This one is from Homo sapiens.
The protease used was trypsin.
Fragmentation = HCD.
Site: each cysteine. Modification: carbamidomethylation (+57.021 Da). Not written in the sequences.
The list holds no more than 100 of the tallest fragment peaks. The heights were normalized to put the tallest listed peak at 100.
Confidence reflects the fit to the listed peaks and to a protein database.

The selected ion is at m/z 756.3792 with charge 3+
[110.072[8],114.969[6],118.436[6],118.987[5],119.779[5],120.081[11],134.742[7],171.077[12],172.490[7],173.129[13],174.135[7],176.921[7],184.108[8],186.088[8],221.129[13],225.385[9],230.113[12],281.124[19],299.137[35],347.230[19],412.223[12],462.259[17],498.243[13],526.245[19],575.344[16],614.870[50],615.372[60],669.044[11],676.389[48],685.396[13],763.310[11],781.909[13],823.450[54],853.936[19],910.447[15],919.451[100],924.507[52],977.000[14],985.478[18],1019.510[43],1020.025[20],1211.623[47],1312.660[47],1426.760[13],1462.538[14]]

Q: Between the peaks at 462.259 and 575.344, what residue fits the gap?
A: The difference is 113.085, which corresponds to leucine or isoleucine (L/I), residue mass 113.084.

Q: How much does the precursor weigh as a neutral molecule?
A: Take the m/z, subtract 1.00728, multiply what remains by 3, and you get 2266.116 Da.

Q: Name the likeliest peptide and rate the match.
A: AGTSIMGSHLTSAETFTLDSLK
Estimated probability: 0.99
Alternatives: n/a

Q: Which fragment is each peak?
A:
m/z 110.072: imm H
m/z 120.081: imm F
m/z 230.113: b3
m/z 299.137: b4-H2O
m/z 347.230: y3
m/z 412.223: y7++
m/z 462.259: y4
m/z 575.344: y5
m/z 676.389: y6
m/z 781.909: y14++
m/z 823.450: y7
m/z 853.936: y16++
m/z 910.447: y17-H2O++
m/z 919.451: y17++
m/z 924.507: y8
m/z 1019.510: y19++
m/z 1211.623: y11
m/z 1312.660: y12

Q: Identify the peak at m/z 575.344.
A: Ion y5 is the peak at m/z 575.344: the last 5 residues (LDSLK), charge 1+.

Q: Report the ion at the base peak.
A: The ion y17++ gives the peak at m/z 919.451; it corresponds to the last 17 residues (MGSHLTSAETFTLDSLK), charge 2+.